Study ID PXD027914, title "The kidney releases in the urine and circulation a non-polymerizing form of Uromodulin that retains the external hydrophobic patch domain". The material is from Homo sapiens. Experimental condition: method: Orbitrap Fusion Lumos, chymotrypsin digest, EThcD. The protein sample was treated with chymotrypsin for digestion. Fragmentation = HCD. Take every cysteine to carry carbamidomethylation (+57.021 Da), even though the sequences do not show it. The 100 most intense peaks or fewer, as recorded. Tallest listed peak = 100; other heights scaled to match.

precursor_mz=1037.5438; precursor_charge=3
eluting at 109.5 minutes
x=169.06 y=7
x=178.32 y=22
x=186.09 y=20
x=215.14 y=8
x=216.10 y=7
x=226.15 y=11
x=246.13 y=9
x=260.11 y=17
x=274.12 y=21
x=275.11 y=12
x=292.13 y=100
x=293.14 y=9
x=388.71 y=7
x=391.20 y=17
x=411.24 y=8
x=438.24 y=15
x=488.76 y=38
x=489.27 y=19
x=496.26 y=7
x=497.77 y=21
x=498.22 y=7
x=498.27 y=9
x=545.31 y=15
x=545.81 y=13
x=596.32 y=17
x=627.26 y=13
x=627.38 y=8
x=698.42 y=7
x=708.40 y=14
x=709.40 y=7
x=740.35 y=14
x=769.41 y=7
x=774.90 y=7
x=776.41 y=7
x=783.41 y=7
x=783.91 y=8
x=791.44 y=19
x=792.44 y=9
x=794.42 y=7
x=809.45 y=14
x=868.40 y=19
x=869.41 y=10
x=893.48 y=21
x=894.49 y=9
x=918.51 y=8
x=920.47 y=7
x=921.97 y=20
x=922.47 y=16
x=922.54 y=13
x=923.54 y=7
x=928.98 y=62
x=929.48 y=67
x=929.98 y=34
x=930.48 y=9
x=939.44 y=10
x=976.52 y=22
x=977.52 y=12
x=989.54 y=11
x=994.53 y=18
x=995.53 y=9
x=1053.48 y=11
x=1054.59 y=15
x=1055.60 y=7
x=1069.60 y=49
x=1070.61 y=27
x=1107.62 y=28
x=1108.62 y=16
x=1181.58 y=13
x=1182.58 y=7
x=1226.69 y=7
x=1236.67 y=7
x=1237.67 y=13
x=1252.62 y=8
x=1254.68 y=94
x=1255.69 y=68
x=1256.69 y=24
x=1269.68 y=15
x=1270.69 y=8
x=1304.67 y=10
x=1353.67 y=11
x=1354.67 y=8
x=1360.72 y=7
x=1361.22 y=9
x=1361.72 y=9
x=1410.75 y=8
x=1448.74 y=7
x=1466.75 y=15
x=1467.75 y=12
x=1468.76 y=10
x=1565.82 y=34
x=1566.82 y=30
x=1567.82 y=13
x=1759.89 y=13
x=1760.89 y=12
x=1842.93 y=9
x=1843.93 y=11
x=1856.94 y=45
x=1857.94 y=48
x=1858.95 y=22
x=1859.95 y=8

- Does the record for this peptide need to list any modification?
  The answer is no.

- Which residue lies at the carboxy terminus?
  L/I, that is, leucine or isoleucine.

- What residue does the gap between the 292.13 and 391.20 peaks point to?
  The difference is 99.07, which corresponds to valine (V), residue mass 99.07.

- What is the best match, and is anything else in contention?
  1. GQPKANPTVTLFPPSSEELQANKATLVCL, very high, 99%

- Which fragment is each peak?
  b2-NH3 (169.06), b2 (186.09), internal TL (215.14), internal PK (226.15), internal VC (260.11), y2-H2O (274.12), y2 (292.13), y2+i (293.14), b8-H2O(2+) (388.71), y3 (391.20), b4 (411.24), b9-H2O(2+) (438.24), b10-H2O(2+) (488.76), b10-H2O(2+)+i (489.27), b10(2+) (497.77), internal PPSSE (498.22), b10(2+)+i (498.27), b11-H2O(2+) (545.31), b11-H2O(2+)+i (545.81), b6 (596.32), internal PPSSEE (627.26), b8-H2O (776.41), b8 (794.42), b9 (893.48), b9+i (894.49), y8 (918.51), y17-NH3(2+) (920.47), y17(2+) (928.98), y17(2+)+i (929.48), y17(2+)+2i (929.98), y17(2+)+3i (930.48), b10-H2O (976.52), b10-H2O+i (977.52), y9 (989.54), b10 (994.53), b10+i (995.53), b11 (1107.62), b11+i (1108.62), a12 (1226.69), b12-H2O (1236.67), b12-NH3 (1237.67), b12 (1254.68), b12+i (1255.69), b12+2i (1256.69), b26(2+) (1360.72), b26(2+)+i (1361.22), b26(2+)+2i (1361.72), y16 (1759.89), y16+i (1760.89), y17 (1856.94), y17+i (1857.94), y17+2i (1858.95), y17+3i (1859.95)